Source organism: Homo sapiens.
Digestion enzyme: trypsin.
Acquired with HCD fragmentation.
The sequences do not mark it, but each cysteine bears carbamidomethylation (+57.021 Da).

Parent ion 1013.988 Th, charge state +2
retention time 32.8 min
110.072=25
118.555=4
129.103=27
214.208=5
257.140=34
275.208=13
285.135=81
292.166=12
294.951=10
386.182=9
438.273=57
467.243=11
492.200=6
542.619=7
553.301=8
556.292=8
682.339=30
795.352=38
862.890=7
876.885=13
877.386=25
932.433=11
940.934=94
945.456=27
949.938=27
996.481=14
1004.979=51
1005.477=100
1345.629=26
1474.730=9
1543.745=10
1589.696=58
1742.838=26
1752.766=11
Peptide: HFTVAQNERFDEDYKK
Confidence: 99%
Other possibilities: none found
Formula: C90H131N25O29
Share of listed intensity explained: 88%
Bond coverage: 9 of 15
Source protein: Sulfotransferase 1C4 (SULT1C4, O75897)
Location: 274-289
Species: Homo sapiens
Annotation:
ion	m/z
H immonium	110.072
y1-H2O+	129.103
a2+	257.140
y2+	275.208
b2+	285.135
internal YK	292.166
b3+	386.182
y3+	438.273
b4-H2O+	467.243
y4+	553.301
b5+	556.292
y5+	682.339
b13++	795.352
b14++	876.885
b14++ 13C	877.386
b15++	940.934
y15++	945.456
precursor-H2O++	1004.979
precursor-NH3++	1005.477
b11+	1345.629
b13+	1589.696
y14+	1742.838
b14+	1752.766